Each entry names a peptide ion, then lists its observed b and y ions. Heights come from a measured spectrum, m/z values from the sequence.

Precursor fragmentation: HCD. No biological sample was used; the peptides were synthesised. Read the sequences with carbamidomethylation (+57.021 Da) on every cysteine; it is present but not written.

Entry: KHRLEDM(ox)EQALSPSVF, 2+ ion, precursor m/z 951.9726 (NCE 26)
(265.15 8) y2; (449.24 76) y4;
(536.27 40) y5; (627.80 13) b10^2+;
(684.34 26) b11^2+; (727.86 50) b12^2+;
(776.38 11) b13^2+; (779.42 18) b6;
(819.90 29) b14^2+; (869.43 100) b15^2+;
(887.93 13) y15^2+; (1367.67 16) b11;
(1454.71 16) b12

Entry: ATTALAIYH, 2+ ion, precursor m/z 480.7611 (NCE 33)
(156.08 100) y1; (173.09 35) b2;
(274.14 3) b3; (308.68 3) y5^2+;
(319.14 83) y2; (345.18 4) b4;
(432.22 24) y3; (458.26 2) b5;
(503.26 43) y4; (616.35 38) y5;
(687.38 24) y6; (788.43 15) y7;
(889.48 1) y8

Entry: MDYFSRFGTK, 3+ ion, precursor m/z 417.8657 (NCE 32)
(147.11 41) y1; (247.07 20) b2;
(248.16 10) y2; (305.18 9) y3;
(348.20 12) y6^2+; (410.14 1) b3;
(421.73 48) y7^2+; (452.25 10) y4;
(503.26 41) y8^2+; (560.77 35) y9^2+;
(608.35 10) y5; (695.38 87) y6;
(842.45 100) y7; (1005.52 1) y8

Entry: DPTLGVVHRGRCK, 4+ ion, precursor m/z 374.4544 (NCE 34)
(147.11 32) y1; (213.09 9) b2;
(271.81 2) y6^3+; (304.84 5) y7^3+;
(307.14 6) y2; (314.13 5) b3;
(337.86 2) y8^3+; (338.69 4) y5^2+;
(356.87 7) y9^3+; (407.22 42) y6^2+;
(428.24 2) y11^3+; (456.75 71) y7^2+;
(488.27 2) b9^2+; (506.29 12) y8^2+;
(520.27 8) y4; (534.80 100) y9^2+;
(591.34 19) y10^2+; (641.86 4) y11^2+

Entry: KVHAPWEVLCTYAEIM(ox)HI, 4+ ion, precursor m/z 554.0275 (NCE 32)
(132.10 31) y1; (228.17 3) b2;
(269.16 73) y2; (365.18 5) y6^2+;
(365.23 8) b3; (416.20 35) y3;
(424.72 28) b7^2+; (436.27 14) b4;
(474.26 100) b8^2+; (529.28 38) y4;
(530.80 71) b9^2+; (610.82 30) b10^2+;
(658.32 44) y5; (729.36 74) y6;
(848.44 16) b7; (892.42 11) y7;
(947.51 17) b8; (1060.59 8) b9